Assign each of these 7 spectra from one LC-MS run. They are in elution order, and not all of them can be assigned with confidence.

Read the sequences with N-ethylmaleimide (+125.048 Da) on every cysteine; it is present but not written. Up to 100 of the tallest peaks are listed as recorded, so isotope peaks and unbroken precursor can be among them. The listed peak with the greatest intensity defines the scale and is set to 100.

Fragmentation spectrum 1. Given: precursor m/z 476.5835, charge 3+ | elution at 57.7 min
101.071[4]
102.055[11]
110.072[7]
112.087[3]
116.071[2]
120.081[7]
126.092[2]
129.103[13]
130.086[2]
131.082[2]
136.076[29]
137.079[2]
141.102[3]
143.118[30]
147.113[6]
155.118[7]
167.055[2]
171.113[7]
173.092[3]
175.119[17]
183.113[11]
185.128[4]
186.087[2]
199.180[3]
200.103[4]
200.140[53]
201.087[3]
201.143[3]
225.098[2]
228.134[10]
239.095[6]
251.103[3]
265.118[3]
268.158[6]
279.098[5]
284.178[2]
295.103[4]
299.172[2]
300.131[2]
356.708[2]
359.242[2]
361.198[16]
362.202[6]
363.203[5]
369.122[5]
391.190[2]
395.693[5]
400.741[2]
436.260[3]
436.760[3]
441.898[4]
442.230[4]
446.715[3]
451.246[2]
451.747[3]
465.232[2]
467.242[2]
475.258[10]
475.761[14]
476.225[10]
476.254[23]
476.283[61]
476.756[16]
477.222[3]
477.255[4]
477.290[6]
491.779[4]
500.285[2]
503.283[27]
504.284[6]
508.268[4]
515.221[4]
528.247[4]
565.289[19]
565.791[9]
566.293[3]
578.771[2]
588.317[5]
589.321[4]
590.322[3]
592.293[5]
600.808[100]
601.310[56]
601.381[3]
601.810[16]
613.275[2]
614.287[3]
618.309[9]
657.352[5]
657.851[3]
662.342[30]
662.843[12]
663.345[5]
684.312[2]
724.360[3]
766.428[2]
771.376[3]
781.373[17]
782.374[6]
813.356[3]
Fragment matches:
| m/z | ion |
|---|---|
| 175.119 | y1 |
| 451.246 | y7(2+) |
| 508.268 | y8(2+) |
| 565.289 | y9(2+) |
| 600.808 | y10(2+) |
| 657.352 | y11(2+) |
| 228.134 | b2 |
| 299.172 | b3 |
| 771.376 | y6-NH3 |
| 592.293 | y10-NH3(2+) |
| 618.309 | b11-H2O(2+) |
| 200.140 | a2 |
| 300.131 | ANN internal |
| 442.230 | IQAE internal |
| 101.071 | immonium Q |
| 102.055 | immonium E |
| 112.087 | immonium R-NH3 |
| 201.143 | a2 M+1 |
| 565.791 | y9(2+) M+1 |
| 566.293 | y9(2+) M+2 |
| 601.310 | y10(2+) M+1 |
| 601.810 | y10(2+) M+2 |
| 657.851 | y11(2+) M+1 |
Ranked matches:
#1 NIANNIQAERER [highly likely, 95%]
Chemical formula: C57H98N22O21 | Species: Drosophila melanogaster | Precursor neutral mass: 1426.729 Da | Order not fixed by the main ion series: I6-E11

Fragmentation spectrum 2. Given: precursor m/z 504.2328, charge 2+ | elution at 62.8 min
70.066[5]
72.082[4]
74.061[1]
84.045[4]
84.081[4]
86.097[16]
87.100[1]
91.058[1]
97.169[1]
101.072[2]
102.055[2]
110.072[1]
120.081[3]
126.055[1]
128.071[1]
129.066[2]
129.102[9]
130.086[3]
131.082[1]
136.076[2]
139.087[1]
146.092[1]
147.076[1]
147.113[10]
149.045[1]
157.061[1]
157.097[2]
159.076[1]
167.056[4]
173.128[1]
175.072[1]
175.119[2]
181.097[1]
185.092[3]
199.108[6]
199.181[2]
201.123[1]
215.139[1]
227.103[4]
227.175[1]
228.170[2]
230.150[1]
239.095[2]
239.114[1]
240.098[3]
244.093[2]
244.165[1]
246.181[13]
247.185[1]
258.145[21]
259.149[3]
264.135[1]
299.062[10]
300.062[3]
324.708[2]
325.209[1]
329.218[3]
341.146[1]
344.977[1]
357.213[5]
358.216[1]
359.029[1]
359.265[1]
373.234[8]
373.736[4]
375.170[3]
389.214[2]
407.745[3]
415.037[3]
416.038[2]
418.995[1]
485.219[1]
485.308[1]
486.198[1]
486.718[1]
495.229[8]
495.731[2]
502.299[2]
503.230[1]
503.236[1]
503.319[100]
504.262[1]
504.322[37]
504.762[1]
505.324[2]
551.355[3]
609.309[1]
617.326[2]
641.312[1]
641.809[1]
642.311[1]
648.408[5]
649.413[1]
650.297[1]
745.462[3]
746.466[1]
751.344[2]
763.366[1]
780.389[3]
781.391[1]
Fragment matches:
| m/z | ion |
|---|---|
| 147.113 | y1 |
| 375.170 | y2 |
| 650.297 | y4 |
| 751.344 | y5 |
| 129.102 | y1-H2O |
| 130.086 | y1-NH3 |
| 485.219 | y3-H2O |
| 486.198 | y3-NH3 |
| 239.114 | b2-H2O |
| 240.098 | b2-NH3 |
| 341.146 | b3-NH3 |
| 101.072 | a1 |
| 495.229 | prec-H2O(2+) |
| 74.061 | immonium T |
| 84.045 | immonium Q-NH3 |
| 84.081 | immonium K-NH3 |
| 120.081 | immonium F |
| 495.731 | prec-H2O(2+) M+1 |
Ranked matches:
#1 QQTFQCK [more likely than not, 75%]
Precursor neutral mass: 1006.451 Da

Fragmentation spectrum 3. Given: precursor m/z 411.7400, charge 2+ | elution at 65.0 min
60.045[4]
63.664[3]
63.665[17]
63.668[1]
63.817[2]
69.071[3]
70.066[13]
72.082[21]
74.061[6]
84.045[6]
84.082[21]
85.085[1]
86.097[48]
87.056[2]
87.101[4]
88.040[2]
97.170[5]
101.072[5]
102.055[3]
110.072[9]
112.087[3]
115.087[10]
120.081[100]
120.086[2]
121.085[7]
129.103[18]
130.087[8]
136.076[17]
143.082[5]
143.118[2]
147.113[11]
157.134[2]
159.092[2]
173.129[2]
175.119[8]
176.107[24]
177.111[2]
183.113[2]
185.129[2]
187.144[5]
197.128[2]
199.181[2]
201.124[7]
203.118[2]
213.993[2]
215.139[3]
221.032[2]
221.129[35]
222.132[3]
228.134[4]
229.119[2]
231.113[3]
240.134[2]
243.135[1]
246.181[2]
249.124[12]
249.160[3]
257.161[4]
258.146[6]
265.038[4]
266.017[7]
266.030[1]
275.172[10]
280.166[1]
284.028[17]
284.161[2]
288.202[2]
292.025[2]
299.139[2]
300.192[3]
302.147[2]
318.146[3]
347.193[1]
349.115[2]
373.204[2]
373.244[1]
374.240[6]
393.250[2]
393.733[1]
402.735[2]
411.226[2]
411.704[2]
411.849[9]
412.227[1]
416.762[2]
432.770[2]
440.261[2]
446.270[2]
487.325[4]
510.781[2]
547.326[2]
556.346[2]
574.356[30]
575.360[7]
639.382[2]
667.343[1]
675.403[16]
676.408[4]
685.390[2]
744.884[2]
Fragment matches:
| m/z | ion |
|---|---|
| 147.113 | y1 |
| 275.172 | y2 |
| 374.240 | y3 |
| 487.325 | y4 |
| 574.356 | y5 |
| 675.403 | y6 |
| 249.124 | b2 |
| 129.103 | y1-H2O |
| 130.087 | y1-NH3 |
| 257.161 | y2-H2O |
| 258.146 | y2-NH3 |
| 556.346 | y5-H2O |
| 231.113 | b2-H2O |
| 318.146 | b3-H2O |
| 221.129 | a2 |
| 402.735 | prec-H2O(2+) |
| 173.129 | SL-CO internal |
| 183.113 | SL-H2O internal |
| 201.124 | SL internal |
| 228.134 | VQ internal |
| 300.192 | SLV internal |
| 60.045 | immonium S |
| 72.082 | immonium V |
| 74.061 | immonium T |
| 84.045 | immonium Q-NH3 |
| 84.082 | immonium K-NH3 |
| 86.097 | immonium L/I |
| 101.072 | immonium Q |
| 120.081 | immonium F |
| 85.085 | immonium K-NH3 M+1 |
| 87.101 | immonium L/I M+1 |
| 121.085 | immonium F M+1 |
| 222.132 | a2 M+1 |
| 575.360 | y5 M+1 |
| 676.408 | y6 M+1 |
Ranked matches:
#1 FTSLVQK [highly likely, 90%]
Chemical formula: C38H63N9O11 | Species: Drosophila melanogaster | Precursor neutral mass: 821.465 Da | Order not fixed by the main ion series: none

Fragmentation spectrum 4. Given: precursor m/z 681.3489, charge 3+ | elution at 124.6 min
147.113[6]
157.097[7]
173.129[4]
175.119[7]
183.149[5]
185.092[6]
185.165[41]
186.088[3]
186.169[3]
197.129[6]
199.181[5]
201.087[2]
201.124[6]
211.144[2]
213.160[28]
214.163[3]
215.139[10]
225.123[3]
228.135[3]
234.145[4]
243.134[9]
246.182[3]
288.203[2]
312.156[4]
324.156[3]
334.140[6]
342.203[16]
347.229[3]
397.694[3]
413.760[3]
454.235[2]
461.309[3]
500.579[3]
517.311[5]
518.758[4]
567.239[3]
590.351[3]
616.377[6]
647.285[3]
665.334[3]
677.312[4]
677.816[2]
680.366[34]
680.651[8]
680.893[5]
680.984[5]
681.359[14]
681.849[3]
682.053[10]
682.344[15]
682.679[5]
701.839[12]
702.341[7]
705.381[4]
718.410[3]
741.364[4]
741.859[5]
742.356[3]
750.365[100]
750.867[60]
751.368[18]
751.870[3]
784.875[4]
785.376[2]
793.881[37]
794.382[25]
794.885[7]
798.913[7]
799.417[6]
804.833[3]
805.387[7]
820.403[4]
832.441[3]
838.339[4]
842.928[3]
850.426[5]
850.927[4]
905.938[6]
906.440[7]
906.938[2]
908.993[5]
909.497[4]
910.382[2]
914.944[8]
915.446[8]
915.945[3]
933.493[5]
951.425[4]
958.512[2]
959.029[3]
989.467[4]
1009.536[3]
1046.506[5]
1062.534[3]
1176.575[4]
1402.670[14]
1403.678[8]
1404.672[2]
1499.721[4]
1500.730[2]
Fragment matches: none made
Ranked matches: unknown
Precursor neutral mass: 2041.025 Da

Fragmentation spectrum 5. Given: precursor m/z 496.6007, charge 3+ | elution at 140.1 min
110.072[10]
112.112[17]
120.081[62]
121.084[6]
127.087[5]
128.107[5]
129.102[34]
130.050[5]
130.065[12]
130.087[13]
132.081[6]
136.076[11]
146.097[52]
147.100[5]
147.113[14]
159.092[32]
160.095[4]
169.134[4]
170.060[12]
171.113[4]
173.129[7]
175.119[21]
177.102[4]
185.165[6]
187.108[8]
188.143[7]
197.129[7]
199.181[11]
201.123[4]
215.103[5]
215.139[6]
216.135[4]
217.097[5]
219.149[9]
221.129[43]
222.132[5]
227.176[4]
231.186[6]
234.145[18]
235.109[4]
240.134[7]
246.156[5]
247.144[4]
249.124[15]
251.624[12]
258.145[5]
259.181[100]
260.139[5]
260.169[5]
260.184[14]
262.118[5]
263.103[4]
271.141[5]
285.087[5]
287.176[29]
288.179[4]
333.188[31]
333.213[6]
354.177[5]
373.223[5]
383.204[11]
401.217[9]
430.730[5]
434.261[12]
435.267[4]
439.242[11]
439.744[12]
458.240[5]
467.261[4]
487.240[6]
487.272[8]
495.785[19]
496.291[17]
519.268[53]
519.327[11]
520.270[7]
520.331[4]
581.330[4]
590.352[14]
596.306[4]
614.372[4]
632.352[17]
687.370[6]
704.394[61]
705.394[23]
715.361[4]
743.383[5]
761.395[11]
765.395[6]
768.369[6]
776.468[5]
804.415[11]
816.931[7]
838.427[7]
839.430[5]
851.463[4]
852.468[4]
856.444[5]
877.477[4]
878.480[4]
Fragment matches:
| m/z | ion |
|---|---|
| 175.119 | y1 |
| 246.156 | y2 |
| 333.188 | y3 |
| 519.268 | y4 |
| 260.139 | y4(2+) |
| 632.352 | y5 |
| 761.395 | y6 |
| 856.444 | b7 |
| 251.624 | y4-NH3(2+) |
| 743.383 | y6-H2O |
| 240.134 | b2-NH3 |
| 120.081 | b2-H2O(2+) |
| 467.261 | b4-H2O |
| 581.330 | b5-NH3 |
| 838.427 | b7-H2O |
| 458.240 | LWSA internal |
| 159.092 | immonium W |
| 160.095 | immonium W M+1 |
| 520.270 | y4 M+1 |
| 839.430 | b7-H2O M+1 |
Ranked matches:
#1 QKVELEELWSAR [highly likely, 90%]
Chemical formula: C66H106N18O21 | Precursor neutral mass: 1486.780 Da | Order not fixed by the main ion series: Q1-E6

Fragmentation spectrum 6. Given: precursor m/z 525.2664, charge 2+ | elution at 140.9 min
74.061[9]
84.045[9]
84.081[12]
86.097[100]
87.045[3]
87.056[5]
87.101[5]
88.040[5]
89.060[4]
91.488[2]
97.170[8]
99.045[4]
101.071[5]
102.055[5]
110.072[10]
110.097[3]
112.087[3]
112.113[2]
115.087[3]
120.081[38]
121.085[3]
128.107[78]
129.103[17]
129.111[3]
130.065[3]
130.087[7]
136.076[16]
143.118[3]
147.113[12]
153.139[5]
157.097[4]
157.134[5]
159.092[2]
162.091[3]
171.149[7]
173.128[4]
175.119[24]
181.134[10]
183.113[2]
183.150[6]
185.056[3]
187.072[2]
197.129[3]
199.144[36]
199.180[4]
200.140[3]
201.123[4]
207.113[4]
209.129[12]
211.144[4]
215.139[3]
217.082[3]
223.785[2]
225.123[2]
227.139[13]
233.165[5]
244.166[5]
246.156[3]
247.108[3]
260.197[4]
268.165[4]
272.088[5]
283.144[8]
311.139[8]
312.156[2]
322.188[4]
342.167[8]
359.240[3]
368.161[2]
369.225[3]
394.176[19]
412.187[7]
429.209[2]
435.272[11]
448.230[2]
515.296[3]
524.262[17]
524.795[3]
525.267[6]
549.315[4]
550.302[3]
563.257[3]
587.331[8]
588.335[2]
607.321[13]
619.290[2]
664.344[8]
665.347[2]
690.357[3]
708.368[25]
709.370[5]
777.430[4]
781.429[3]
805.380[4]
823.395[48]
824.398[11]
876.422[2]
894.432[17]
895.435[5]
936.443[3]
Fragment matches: none made
Ranked matches: no confident match
Precursor neutral mass: 1048.518 Da

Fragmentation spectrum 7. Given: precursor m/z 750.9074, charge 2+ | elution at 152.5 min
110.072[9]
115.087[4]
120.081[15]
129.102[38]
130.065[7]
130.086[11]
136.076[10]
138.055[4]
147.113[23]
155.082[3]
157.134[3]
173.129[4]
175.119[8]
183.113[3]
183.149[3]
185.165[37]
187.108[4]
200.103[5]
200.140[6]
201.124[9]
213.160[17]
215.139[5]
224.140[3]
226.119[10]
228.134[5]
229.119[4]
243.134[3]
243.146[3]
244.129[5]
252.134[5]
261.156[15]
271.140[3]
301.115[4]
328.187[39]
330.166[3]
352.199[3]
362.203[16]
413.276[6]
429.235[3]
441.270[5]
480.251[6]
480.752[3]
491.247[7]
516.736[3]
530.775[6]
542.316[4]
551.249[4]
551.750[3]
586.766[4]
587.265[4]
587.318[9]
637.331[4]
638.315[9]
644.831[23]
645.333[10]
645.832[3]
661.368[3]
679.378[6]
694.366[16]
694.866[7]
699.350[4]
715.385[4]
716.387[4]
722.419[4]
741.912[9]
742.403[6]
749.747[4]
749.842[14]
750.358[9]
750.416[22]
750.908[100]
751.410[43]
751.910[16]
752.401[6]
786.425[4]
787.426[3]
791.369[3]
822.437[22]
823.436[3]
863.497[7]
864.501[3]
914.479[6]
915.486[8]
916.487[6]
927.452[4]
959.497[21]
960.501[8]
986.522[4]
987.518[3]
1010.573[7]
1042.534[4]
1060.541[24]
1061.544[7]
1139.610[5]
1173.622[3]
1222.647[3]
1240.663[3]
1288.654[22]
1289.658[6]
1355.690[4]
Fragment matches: none made
Ranked matches: unknown
Precursor neutral mass: 1499.800 Da

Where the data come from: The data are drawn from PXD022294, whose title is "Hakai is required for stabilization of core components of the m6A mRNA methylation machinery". Sample origin: Drosophila melanogaster. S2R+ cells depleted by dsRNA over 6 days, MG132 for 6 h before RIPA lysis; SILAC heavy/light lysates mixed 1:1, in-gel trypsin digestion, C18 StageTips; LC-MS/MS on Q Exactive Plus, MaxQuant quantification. Experimental condition: strain: S2R+; material: cells; genotype: control knockdown (lacZ dsRNA). Proteolytic enzyme: trypsin. How were the spectra acquired? On Q Exactive Plus, using HCD.